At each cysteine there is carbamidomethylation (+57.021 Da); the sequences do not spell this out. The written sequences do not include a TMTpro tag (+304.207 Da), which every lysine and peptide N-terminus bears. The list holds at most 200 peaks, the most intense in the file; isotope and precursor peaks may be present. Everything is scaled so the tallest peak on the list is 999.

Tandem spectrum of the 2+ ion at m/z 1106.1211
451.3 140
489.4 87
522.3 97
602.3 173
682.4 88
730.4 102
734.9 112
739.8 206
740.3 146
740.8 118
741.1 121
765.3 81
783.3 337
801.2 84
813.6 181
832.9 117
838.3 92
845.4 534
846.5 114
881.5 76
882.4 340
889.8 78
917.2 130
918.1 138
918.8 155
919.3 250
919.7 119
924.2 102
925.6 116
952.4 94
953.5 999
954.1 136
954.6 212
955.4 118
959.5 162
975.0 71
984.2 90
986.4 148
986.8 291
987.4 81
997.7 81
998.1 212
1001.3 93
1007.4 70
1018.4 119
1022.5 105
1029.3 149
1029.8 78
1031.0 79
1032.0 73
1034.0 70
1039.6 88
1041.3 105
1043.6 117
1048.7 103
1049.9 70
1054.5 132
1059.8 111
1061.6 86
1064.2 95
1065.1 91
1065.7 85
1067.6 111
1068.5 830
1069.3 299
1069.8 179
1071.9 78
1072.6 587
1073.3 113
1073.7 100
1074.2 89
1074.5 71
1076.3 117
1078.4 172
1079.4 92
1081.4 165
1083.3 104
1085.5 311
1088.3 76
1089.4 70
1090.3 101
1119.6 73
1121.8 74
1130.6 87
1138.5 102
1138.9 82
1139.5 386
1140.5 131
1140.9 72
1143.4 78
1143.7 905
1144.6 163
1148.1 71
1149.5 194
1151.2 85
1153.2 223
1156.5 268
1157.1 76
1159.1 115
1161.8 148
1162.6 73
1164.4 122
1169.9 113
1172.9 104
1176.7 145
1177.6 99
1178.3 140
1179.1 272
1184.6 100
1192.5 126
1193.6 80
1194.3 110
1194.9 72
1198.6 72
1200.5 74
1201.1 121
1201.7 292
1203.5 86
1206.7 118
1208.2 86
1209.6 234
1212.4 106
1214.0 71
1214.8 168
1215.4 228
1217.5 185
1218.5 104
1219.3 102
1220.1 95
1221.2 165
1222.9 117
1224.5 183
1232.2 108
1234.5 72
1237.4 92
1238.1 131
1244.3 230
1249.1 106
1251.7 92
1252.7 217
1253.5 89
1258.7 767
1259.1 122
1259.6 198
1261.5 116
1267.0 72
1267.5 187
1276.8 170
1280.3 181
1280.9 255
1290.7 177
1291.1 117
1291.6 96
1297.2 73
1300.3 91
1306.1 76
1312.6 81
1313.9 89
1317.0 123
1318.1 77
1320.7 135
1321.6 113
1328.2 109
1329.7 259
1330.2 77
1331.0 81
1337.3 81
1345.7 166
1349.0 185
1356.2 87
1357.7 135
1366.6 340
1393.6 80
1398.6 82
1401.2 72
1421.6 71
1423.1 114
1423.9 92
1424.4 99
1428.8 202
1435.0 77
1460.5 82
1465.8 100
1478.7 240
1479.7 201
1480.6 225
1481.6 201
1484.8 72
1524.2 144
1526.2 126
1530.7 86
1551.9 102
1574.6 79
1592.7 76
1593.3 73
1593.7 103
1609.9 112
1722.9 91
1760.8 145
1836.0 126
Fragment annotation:
mz,ion
451.3,y1 +K
522.3,y2 +A
682.4,y3 +C
783.3,y4 +T
882.4,y5 +V
953.5,y6 +A
1068.5,y7 +D
1139.5,y8 +A
1366.6,y10 +NI
1722.9,y13 +LQD
1836.0,y14 +L
489.4,b2 +AL
602.3,b3 +L
730.4,b4 +Q
845.4,b5 +D
959.5,b6 +N
1072.6,b7 +I
1143.7,b8 +A
1258.7,b9 +D
1329.7,b10 +A
1428.8,b11 +V
1760.8,b14 +TCA
765.3,y4-H2O
1592.7,y12-NH3
1054.5,b7-H2O
1312.6,b10-NH3
846.5,b5 M+1
1069.3,y7 M+1
1140.5,y8 M+1
1144.6,b8 M+1
Call: ALLQDNIADAVTCAK (0.99)
Modified residues: only the fixed ones; Calculated monoisotopic mass: 2210.2226 Da; Precursor error: +2.3 ppm; Explained intensity: 30%; Bond coverage: 14 of 14; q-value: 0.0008; Organism: Macaca mulatta; Neutral mass: 2210.228 Da

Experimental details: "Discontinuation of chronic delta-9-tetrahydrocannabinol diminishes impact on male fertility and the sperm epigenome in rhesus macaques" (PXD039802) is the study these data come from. Sample origin: Macaca mulatta. Sample details: run type: fraction series; material: seminal fluid; mixed conditions: pre-THC, moderate THC, heavy THC and post-discontinuation samples plus pooled reference. Protein digestion was performed with trypsin. Tandem mass spectra were obtained on Orbitrap Fusion. The fragment scans are low resolution (about ±0.5 m/z).